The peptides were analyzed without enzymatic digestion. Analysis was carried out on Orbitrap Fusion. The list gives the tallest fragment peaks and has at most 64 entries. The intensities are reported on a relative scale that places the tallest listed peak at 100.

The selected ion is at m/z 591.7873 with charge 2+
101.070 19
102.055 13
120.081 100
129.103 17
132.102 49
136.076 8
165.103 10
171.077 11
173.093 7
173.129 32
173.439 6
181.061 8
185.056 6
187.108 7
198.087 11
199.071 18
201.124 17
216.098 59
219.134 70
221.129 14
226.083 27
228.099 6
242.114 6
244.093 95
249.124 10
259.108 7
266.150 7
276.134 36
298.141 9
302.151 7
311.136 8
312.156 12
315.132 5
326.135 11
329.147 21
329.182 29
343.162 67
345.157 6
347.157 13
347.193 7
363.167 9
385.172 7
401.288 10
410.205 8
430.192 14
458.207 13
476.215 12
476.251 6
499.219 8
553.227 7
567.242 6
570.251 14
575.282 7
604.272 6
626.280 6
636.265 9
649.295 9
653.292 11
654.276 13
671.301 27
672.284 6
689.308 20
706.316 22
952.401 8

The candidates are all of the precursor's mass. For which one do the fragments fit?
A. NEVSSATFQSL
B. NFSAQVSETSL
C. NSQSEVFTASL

Answer: A
b and y ions that find a matching peak: 7 for A, 2 for B and 2 for C.

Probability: 0.99
Peak assignments: immonium Q = 101.070, immonium E = 102.055, immonium F = 120.081, y1 = 132.102, AT internal = 173.093, VS internal = 187.108, y2-H2O = 201.124, a2 = 216.098, y2 = 219.134, TF-CO internal = 221.129, b2-H2O = 226.083, b2 = 244.093, TF internal = 249.124, FQ internal = 276.134, b3-NH3 = 326.135, y3-H2O = 329.182, b3 = 343.162, FQS-H2O internal = 345.157, SSAT internal = 347.157, y3 = 347.193, FQS internal = 363.167, b4 = 430.192, y4-H2O = 476.251, b5-H2O = 499.219, b6-H2O = 570.251, b7-H2O = 671.301, b7-NH3 = 672.284, b7 = 689.308